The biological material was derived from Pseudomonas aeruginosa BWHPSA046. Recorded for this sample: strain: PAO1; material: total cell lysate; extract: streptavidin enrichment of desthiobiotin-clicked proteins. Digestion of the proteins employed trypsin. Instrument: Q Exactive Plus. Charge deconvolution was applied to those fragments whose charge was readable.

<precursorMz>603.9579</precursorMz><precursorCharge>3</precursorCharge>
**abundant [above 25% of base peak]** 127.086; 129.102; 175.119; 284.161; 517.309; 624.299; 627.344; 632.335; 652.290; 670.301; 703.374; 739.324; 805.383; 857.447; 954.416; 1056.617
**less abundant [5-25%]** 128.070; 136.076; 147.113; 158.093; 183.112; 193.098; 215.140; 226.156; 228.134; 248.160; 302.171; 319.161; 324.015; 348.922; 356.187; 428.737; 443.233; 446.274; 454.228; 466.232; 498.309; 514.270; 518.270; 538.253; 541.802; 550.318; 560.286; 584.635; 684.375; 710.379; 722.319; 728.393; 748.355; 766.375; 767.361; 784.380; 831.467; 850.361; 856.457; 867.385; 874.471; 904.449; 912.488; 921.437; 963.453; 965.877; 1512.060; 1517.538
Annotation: 147.113 y1, 319.161 y2, 466.232 y3, 624.299 y5, 739.324 y6, 867.385 y7, 954.416 y8, 498.309 b4, 627.344 b5, 728.393 b6, 856.457 b7, 129.102 y1-H2O, 850.361 y7-NH3, 127.086 b2-NH3^2, 710.379 b6-H2O, 356.187 b6-NH3^2
Possible peptides:
  LRDLETQSQDGTFD[Carbamidomethyl]K (0.90)
Mods: carbamidomethylation on D14
Molecular formula: C75H120N22O30
Precursor mass error: -1.2 ppm
Share of listed intensity explained: 30%
Cleavages seen: 10 of 14
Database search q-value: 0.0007